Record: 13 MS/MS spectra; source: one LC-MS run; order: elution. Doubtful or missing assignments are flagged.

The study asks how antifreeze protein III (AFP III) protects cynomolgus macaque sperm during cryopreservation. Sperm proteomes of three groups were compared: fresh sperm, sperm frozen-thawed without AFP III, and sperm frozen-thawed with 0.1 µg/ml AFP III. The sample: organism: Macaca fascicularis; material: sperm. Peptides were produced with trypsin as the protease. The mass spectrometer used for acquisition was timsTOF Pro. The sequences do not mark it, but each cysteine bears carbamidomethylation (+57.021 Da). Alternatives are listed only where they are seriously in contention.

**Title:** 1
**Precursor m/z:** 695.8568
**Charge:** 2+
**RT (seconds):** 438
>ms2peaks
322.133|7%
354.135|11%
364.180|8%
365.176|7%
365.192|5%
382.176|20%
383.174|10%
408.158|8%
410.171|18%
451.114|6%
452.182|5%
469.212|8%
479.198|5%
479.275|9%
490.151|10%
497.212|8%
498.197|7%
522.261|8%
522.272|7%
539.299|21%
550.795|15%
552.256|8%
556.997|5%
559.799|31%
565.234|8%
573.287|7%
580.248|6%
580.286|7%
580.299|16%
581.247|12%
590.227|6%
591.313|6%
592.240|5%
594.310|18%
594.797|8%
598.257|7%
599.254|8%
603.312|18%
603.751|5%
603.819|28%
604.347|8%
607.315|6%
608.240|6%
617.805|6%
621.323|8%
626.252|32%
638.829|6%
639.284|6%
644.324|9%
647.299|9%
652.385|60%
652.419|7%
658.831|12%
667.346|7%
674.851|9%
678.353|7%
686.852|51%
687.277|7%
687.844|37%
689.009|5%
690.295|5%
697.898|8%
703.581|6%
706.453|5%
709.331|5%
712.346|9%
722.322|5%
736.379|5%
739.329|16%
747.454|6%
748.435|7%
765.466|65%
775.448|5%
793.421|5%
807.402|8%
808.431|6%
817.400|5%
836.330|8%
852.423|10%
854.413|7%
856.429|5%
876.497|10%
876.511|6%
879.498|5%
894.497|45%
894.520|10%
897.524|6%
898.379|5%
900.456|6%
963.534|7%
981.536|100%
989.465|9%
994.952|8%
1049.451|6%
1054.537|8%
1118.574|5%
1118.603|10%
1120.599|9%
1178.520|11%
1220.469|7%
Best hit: unknown
Neutral mass: 1389.699 Da

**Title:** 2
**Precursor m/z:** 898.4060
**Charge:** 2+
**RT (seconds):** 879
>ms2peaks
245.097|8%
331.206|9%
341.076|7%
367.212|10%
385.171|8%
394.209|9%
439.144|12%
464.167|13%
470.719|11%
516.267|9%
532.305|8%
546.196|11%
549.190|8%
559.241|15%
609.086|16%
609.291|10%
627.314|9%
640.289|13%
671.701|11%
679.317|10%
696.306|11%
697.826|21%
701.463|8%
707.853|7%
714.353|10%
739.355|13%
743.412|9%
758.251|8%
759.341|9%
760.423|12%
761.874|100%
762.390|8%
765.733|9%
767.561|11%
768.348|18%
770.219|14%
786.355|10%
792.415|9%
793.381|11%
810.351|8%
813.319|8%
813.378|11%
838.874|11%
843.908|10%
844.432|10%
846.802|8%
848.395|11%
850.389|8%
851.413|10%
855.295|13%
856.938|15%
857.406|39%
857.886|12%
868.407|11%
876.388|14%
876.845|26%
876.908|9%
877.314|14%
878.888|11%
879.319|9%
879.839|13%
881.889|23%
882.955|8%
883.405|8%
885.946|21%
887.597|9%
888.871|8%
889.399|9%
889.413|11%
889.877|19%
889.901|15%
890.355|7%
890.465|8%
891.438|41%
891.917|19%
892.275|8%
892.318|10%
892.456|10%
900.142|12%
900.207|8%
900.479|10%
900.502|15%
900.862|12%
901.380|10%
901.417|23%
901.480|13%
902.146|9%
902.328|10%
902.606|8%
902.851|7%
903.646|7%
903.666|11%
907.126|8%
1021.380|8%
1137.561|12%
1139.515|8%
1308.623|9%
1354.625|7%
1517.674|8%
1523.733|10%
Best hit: no reliable match
Neutral mass: 1794.797 Da

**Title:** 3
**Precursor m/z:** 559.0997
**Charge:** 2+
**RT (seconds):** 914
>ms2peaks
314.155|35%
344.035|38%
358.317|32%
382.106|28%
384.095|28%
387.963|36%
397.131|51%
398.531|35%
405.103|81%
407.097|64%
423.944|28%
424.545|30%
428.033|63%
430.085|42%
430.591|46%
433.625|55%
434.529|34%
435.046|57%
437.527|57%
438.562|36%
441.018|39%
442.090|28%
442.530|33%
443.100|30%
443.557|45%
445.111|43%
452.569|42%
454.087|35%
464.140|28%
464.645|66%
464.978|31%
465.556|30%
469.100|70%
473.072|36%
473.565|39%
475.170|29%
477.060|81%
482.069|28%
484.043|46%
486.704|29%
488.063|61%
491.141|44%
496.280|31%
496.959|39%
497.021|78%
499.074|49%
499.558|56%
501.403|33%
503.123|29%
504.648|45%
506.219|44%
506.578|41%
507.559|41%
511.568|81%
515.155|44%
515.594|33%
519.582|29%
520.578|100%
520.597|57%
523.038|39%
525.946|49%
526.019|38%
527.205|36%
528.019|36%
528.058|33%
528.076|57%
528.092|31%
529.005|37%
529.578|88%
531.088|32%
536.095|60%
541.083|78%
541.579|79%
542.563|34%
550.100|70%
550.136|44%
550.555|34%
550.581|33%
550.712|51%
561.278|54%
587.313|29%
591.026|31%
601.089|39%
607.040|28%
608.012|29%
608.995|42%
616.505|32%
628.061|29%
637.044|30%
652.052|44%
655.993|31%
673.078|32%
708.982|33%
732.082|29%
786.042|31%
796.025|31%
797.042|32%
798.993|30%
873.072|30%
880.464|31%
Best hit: no peptide assigned
Neutral mass: 1116.185 Da

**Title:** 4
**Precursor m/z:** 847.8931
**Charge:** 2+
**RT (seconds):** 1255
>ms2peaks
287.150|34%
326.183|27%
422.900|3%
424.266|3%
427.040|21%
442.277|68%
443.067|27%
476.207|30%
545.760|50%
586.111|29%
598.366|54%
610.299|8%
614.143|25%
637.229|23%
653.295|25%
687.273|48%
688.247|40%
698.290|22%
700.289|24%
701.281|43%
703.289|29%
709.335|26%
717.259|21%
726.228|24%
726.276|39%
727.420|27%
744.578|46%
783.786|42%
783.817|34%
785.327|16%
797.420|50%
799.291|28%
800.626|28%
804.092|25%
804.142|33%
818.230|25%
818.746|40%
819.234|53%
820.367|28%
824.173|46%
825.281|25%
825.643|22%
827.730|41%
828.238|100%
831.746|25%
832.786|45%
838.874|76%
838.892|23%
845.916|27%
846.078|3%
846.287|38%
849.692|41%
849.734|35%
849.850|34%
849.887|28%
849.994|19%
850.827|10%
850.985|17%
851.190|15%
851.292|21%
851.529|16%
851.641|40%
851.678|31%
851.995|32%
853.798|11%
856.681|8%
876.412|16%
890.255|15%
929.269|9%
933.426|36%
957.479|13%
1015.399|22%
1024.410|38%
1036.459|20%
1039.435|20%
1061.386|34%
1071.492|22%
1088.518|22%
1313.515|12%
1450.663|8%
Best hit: no confident match
Neutral mass: 1693.772 Da

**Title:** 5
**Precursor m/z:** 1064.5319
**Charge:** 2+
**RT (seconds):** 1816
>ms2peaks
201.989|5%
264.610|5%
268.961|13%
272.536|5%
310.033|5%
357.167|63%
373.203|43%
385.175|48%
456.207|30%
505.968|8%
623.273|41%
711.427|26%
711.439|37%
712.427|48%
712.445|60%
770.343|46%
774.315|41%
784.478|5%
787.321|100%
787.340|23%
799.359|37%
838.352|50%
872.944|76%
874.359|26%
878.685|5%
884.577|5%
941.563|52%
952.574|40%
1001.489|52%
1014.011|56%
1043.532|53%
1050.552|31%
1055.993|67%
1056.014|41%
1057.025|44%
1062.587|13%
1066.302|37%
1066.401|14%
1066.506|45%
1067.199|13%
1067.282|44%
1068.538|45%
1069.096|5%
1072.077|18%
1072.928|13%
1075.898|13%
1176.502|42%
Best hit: unassigned
Neutral mass: 2127.049 Da

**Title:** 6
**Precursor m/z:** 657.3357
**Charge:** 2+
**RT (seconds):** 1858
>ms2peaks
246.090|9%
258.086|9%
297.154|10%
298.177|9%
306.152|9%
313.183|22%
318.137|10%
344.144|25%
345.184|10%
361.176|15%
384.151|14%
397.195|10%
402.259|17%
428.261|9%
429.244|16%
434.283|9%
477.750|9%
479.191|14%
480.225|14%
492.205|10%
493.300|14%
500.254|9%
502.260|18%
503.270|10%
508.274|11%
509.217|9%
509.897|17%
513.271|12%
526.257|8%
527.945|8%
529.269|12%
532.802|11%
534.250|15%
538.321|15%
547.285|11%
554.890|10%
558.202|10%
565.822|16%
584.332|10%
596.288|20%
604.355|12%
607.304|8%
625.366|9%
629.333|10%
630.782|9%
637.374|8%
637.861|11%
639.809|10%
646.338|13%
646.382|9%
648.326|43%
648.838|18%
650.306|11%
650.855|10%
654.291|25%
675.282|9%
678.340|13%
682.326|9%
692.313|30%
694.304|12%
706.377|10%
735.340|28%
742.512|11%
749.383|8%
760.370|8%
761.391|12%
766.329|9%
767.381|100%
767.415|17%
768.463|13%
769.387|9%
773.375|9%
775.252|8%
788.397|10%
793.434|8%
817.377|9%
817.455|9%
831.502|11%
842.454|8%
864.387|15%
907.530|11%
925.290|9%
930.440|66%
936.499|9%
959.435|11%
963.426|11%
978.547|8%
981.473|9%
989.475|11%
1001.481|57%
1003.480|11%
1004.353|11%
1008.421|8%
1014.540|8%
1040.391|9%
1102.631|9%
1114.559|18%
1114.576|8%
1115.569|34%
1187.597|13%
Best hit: QALAYLEQSYK, probability 70%
Neutral mass: 1312.657 Da
Labelled peaks: {"313.183": "b3", "529.269": "b5-18", "534.250": "internal-YLEQ", "547.285": "b5", "648.326": "p-18(2+)", "654.291": "y5", "749.383": "y6-18", "767.381": "y6", "930.440": "y7", "1001.481": "y8", "1114.576": "y9"}

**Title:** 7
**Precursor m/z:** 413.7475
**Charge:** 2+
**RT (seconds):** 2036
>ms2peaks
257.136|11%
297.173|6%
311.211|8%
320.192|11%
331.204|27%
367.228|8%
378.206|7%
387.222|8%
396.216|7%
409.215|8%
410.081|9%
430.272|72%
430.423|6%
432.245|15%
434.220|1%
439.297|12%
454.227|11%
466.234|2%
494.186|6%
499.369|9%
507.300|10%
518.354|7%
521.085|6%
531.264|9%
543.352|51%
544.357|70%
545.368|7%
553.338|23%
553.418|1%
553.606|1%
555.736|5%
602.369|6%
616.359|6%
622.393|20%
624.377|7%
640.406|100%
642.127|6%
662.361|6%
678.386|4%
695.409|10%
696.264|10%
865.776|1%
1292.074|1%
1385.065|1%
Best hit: WPIVGVR, probability 70%
Neutral mass: 825.480 Da
Labelled peaks: {"331.204": "y3", "430.272": "y4", "543.352": "y5", "640.406": "y6"}

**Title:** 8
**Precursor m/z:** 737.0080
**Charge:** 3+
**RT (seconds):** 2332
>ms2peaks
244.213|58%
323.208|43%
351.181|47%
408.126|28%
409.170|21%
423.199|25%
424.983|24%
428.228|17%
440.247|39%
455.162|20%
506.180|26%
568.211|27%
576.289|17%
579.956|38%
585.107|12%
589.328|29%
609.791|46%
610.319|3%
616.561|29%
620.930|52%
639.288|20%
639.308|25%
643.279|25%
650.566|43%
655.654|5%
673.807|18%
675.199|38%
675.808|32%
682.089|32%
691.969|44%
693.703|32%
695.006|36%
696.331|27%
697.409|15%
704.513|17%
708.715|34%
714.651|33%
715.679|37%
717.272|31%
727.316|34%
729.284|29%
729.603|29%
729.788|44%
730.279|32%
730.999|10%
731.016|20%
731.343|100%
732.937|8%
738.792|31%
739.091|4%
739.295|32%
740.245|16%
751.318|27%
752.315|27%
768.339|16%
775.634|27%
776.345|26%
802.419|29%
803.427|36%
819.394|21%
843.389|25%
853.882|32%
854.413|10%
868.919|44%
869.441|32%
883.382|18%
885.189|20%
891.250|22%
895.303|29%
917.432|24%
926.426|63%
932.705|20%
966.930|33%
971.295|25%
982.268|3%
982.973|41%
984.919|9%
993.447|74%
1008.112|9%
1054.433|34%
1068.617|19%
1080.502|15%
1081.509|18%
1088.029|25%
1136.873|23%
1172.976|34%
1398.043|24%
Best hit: EDLDVYKEHYDNLLAEDK, probability 90%
Modified residues: none; Neutral mass: 2208.002 Da
Labelled peaks: {"423.199": "b7-18(2+)", "655.654": "y16(3+)", "673.807": "y11(2+)", "730.999": "p-18(3+)", "752.315": "b12-18(2+)", "802.419": "y7", "819.394": "y13(2+)", "868.919": "y14(2+)", "917.432": "y15-18(2+)", "926.426": "y15(2+)", "982.973": "y16(2+)", "1080.502": "y9", "1081.509": "y9 isotope"}

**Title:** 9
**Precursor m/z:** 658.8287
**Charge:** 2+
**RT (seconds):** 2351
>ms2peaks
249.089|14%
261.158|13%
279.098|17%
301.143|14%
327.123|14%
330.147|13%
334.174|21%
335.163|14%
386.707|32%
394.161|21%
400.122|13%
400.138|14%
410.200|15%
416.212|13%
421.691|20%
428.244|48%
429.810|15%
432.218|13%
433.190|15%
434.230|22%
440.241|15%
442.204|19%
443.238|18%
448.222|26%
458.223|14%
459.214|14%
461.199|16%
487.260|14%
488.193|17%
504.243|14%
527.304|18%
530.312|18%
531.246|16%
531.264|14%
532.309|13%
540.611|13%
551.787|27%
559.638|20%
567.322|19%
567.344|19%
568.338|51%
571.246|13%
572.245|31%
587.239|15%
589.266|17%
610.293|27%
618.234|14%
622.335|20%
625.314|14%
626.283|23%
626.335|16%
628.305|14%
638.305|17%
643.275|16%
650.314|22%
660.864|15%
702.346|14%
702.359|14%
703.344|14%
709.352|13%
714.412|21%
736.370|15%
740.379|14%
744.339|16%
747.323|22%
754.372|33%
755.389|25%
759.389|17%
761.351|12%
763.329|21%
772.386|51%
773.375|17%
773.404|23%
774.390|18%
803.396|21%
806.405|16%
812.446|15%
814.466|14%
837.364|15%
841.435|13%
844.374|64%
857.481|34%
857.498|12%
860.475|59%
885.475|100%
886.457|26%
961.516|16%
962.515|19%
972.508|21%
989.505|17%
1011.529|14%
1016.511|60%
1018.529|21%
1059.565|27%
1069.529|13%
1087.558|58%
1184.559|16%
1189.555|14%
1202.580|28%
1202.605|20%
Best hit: KWIQDTIMANP, probability 45%
Neutral mass: 1315.643 Da
Labelled peaks: {"301.143": "y3", "386.707": "b6(2+)", "434.230": "b7-18(2+)", "443.238": "b7(2+)", "628.305": "y6-18", "650.314": "p-17(2+)", "754.372": "b6-18", "761.351": "y7", "772.386": "b6", "857.481": "a7", "885.475": "b7", "1016.511": "b8", "1069.529": "b9-18", "1087.558": "b9", "1184.559": "b10-17"}

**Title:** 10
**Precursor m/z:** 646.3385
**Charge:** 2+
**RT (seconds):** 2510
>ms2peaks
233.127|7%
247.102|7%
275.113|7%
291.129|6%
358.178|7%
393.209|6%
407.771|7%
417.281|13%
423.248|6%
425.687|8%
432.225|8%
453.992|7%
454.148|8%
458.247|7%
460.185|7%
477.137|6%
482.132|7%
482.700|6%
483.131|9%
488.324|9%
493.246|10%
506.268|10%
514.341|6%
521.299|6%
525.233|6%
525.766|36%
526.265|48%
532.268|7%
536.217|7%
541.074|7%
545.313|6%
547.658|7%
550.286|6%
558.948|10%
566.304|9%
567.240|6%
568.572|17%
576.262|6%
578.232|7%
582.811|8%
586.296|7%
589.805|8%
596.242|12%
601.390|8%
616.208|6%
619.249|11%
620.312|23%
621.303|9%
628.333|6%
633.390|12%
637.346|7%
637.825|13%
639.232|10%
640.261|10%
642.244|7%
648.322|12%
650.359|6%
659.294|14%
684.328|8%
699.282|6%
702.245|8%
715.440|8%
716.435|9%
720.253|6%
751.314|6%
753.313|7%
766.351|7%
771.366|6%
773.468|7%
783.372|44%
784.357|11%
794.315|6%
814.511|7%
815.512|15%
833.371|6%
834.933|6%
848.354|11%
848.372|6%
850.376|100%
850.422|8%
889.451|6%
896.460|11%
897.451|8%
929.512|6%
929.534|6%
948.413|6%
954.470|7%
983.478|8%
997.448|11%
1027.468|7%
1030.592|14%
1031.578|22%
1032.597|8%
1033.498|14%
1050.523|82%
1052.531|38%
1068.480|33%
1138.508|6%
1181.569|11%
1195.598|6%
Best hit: QIPGIYNSPFR, probability 85%
Modified residues: none; Neutral mass: 1290.662 Da
Labelled peaks: {"506.268": "y4", "525.766": "y9(2+)", "620.312": "y5", "637.825": "p-17(2+)", "766.351": "y6-17", "783.372": "y6", "896.460": "y7", "1033.498": "y9-17", "1050.523": "y9"}

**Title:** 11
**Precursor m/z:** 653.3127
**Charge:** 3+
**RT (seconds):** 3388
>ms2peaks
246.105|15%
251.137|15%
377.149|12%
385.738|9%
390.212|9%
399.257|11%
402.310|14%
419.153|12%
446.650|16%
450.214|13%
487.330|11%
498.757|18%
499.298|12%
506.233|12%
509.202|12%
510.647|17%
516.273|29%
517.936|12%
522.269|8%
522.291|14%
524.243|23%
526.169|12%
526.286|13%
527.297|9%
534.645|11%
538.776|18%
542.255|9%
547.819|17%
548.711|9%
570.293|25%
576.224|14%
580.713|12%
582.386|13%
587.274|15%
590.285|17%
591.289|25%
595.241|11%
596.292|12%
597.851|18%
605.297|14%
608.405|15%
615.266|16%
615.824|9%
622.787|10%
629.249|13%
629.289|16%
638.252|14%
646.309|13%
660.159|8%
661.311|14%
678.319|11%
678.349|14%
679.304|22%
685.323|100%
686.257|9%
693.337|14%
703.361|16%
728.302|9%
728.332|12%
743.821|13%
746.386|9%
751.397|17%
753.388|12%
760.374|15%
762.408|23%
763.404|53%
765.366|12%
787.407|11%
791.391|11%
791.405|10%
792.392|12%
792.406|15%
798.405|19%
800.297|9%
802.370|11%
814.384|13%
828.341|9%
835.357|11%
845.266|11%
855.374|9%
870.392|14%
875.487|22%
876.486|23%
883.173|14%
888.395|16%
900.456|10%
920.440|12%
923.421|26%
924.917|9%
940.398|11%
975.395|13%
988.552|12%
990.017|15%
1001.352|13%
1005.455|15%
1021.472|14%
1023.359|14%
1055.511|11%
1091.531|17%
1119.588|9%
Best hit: unassigned
Neutral mass: 1956.916 Da

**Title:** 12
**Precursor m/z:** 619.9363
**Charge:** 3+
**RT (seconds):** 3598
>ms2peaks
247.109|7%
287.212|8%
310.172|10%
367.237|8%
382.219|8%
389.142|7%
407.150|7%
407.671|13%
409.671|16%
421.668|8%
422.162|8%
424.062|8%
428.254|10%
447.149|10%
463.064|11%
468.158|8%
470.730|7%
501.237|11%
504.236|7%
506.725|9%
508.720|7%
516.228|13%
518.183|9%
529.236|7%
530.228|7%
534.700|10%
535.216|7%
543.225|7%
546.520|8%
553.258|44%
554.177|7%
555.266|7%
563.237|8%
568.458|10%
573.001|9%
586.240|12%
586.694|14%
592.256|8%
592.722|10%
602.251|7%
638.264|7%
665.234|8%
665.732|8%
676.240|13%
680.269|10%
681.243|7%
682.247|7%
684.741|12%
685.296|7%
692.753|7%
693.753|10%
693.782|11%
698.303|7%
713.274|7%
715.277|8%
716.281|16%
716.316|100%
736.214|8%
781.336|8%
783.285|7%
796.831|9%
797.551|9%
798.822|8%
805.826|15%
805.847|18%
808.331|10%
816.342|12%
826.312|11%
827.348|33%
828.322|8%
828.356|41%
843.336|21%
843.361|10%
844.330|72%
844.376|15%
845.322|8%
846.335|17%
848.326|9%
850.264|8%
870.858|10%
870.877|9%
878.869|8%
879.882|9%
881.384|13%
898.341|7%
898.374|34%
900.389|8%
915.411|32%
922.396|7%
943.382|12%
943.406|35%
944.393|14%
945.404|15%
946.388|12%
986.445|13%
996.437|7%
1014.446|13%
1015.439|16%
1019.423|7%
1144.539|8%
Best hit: MEQPGAAASGAGGGSGEPGGGR, probability 30%
Neutral mass: 1856.787 Da
Labelled peaks: {"389.142": "b3", "543.225": "b5", "685.296": "b7", "843.361": "b9", "900.389": "b10", "1015.439": "y13"}

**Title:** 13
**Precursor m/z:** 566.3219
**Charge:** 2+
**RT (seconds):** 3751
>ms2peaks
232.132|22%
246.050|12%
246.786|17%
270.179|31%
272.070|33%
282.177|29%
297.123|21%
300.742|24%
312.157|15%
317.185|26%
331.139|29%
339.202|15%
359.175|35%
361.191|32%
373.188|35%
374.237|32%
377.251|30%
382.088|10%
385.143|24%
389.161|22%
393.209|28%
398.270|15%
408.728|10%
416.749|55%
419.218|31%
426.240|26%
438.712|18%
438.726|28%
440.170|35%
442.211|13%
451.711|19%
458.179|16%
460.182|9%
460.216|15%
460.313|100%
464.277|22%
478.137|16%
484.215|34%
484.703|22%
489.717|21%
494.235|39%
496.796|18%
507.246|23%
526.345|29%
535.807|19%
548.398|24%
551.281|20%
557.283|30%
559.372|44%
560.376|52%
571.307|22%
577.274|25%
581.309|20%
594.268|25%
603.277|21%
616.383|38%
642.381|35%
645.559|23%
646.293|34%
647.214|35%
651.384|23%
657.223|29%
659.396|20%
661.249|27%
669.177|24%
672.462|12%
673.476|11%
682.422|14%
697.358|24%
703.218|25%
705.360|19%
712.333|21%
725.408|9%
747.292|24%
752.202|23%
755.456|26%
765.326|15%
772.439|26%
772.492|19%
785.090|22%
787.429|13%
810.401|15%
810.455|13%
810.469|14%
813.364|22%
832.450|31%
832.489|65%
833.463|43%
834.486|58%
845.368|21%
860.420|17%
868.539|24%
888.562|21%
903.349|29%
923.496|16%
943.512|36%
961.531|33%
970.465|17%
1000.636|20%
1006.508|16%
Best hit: GLECLVSILK, probability 85%
Modified residues: only the fixed ones; Neutral mass: 1130.629 Da
Labelled peaks: {"416.749": "y7(2+)", "460.182": "b4", "460.313": "y4", "559.372": "y5", "672.462": "y6", "832.489": "y7", "943.512": "y8-18", "961.531": "y8"}